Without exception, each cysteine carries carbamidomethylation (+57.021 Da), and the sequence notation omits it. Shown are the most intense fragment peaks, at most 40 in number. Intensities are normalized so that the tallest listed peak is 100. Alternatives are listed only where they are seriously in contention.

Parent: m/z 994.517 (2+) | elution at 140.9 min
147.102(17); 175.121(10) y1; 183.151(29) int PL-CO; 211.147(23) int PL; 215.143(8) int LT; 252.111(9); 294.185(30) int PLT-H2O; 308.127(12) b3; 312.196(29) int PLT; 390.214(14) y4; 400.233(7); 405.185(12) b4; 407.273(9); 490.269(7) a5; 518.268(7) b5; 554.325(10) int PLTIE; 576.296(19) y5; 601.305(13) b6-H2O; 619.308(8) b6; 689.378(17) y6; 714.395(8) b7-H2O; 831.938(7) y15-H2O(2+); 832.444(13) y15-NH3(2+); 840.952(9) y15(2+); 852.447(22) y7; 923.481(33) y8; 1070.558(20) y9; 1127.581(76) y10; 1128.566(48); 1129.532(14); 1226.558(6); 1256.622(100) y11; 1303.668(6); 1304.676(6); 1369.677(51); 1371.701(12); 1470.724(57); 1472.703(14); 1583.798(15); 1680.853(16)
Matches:
* SGYPLTIEGFAYLWSGAR [99%]
Modified residues: none
Share of listed intensity explained: 65%
Bond coverage: 13 of 17
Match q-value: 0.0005
Source protein: Heterogeneous nuclear ribonucleoprotein U-like protein 1 (HNRNPUL1, Q9BUJ2)
Protein positions: 230-247
Taxon: Homo sapiens
Residues the ladder does not order: S1-Y3, S15-A17

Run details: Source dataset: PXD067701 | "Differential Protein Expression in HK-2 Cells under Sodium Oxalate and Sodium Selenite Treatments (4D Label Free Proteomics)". Sample origin: Homo sapiens. The sample: strain: HK-2; material: cells. Protease: trypsin. Setup: Q Exactive, HCD.